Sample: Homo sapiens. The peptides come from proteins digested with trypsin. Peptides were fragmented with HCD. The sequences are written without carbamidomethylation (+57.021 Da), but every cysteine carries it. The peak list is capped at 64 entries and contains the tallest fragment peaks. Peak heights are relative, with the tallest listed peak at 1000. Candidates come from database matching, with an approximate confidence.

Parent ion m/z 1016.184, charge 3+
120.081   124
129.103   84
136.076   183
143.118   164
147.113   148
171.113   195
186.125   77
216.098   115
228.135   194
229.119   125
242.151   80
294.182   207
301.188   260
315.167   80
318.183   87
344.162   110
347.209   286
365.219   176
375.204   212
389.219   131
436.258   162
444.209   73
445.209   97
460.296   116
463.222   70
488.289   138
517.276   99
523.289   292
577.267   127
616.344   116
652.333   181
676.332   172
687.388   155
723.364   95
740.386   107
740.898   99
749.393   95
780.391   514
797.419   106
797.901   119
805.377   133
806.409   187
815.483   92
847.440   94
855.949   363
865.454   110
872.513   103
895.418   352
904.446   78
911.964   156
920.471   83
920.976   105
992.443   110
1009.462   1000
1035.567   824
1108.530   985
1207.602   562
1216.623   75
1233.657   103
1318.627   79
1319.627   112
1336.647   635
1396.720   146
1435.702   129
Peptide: AVGFIQAKGYPTYTNVEVVNDGAESAAFK
Reliability: almost certain
Modifications: none
Formula: C138H208N34O44
Share of listed intensity explained: 90%
Species: Homo sapiens
Precursor neutral mass: 3045.530 Da
Residues whose order the peaks leave open: A1-V2, G9-Y10, P11-T12
Assignments:
120.081   124 [immonium F]
129.103   84 [y(1)-H2O]
136.076   183 [immonium Y]
143.118   164 [a(2)]
147.113   148 [y(1)]
171.113   195 [b(2)]
186.125   77 [int KG]
216.098   115 [int TN]
228.135   194 [b(3)]
229.119   125 [int VE]
242.151   80 [int IQ]
294.182   207 [y(2)]
301.188   260 [?]
315.167   80 [int TNV]
318.183   87 [int GFI]
344.162   110 [?]
347.209   286 [y(3)-H2O]
365.219   176 [y(3)]
375.204   212 [b(4)]
389.219   131 [int FIQ]
436.258   162 [y(4)]
444.209   73 [int TNVE]
445.209   97 [?]
460.296   116 [a(5)]
463.222   70 [int PTYT]
488.289   138 [b(5)]
517.276   99 [?]
523.289   292 [y(5)]
577.267   127 [int PTYTN]
616.344   116 [b(6)]
652.333   181 [y(6)]
676.332   172 [int PTYTNV]
687.388   155 [b(7)]
723.364   95 [y(7)]
740.386   107 [b(14)-H2O++]
740.898   99 [?]
749.393   95 [b(14)++]
780.391   514 [y(8)]
797.419   106 [?]
797.901   119 [b(15)-NH3++]
805.377   133 [?]
806.409   187 [b(15)++]
815.483   92 [b(8)]
847.440   94 [b(16)-NH3++]
855.949   363 [b(16)++]
865.454   110 [?]
872.513   103 [?]
895.418   352 [y(9)]
904.446   78 [?]
911.964   156 [b(17)-NH3++]
920.471   83 [b(17)++]
920.976   105 [b(17)++ M+1]
992.443   110 [y(10)-NH3]
1009.462   1000 [y(10)]
1035.567   824 [b(10)]
1108.530   985 [y(11)]
1207.602   562 [y(12)]
1216.623   75 [?]
1233.657   103 [b(12)]
1318.627   79 [y(13)-H2O]
1319.627   112 [y(13)-NH3]
1336.647   635 [y(13)]
1396.720   146 [b(13)]
1435.702   129 [y(14)]